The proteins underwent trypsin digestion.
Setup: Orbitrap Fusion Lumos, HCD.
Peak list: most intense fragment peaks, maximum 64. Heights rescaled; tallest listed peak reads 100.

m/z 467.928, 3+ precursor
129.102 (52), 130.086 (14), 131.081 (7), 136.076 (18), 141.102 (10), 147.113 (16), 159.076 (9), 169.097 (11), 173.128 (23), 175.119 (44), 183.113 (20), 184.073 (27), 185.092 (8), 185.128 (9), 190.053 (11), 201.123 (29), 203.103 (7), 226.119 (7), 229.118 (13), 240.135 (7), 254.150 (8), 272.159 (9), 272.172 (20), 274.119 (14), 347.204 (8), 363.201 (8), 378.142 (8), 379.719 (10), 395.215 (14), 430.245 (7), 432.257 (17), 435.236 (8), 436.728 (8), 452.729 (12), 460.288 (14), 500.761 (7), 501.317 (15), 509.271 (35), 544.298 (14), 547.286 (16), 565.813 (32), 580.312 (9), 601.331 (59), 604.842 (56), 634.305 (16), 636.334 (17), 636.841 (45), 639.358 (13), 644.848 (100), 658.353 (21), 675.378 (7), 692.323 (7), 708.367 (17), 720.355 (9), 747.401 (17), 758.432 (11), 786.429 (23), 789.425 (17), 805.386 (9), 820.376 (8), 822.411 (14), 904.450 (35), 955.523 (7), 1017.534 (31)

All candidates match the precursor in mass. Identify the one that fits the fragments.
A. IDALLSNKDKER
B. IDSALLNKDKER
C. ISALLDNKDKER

Final answer: C, ISALLDNKDKER.

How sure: 0.99
Fragment matches:
  131.081 SA-CO internal
  159.076 SA internal
  173.128 a2
  175.119 y1
  183.113 b2-H2O
  185.128 AL internal
  201.123 b2
  229.118 LD internal
  254.150 b3-H2O
  272.159 b3
  395.215 y6 2+
  432.257 y3
  452.729 y7 2+
  500.761 y8-NH3 2+
  509.271 y8 2+
  547.286 y4
  565.813 y9 2+
  601.331 y10 2+
  636.334 y11-NH3 2+
  644.848 y11 2+
  658.353 y5-NH3
  675.378 y5
  789.425 y6
  904.450 y7
  1017.534 y8